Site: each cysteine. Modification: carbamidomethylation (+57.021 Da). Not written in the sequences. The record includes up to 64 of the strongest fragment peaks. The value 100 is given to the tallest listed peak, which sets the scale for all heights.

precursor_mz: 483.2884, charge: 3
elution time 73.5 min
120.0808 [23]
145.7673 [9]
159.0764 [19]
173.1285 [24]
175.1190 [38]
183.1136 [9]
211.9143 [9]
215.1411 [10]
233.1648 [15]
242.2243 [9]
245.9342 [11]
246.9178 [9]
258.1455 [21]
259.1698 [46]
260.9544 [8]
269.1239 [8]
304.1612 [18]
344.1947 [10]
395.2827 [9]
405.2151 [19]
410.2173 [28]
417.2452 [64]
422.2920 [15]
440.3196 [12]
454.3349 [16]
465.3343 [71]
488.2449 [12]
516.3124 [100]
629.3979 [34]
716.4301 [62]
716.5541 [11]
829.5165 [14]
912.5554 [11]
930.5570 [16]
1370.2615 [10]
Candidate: TGVFITLSIVLER, 0.99
Modifications: none
Elemental formula: C67H114N16O19
Precursor mass error: -0.9 ppm
Bonds covered: 11 of 12
Precursor neutral mass: 1446.843 Da
Assignments: y1 = 175.1190 | y2 = 304.1612 | y3 = 417.2452 | y4 = 516.3124 | y5 = 629.3979 | y6 = 716.4301 | y7 = 829.5165 | y8 = 930.5570 | b2 = 159.0764 | b3 = 258.1455 | b4 = 405.2151 | y8-H2O = 912.5554 | int(IT) = 215.1411 | imm. F = 120.0808

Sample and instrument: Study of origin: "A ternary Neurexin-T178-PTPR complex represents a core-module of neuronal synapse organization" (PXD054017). The study covers Mus musculus and Rattus norvegicus. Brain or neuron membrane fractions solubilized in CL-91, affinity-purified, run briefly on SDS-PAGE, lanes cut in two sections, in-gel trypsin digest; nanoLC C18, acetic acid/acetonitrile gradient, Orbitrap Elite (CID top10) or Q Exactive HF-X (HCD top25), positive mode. Cleaved with trypsin.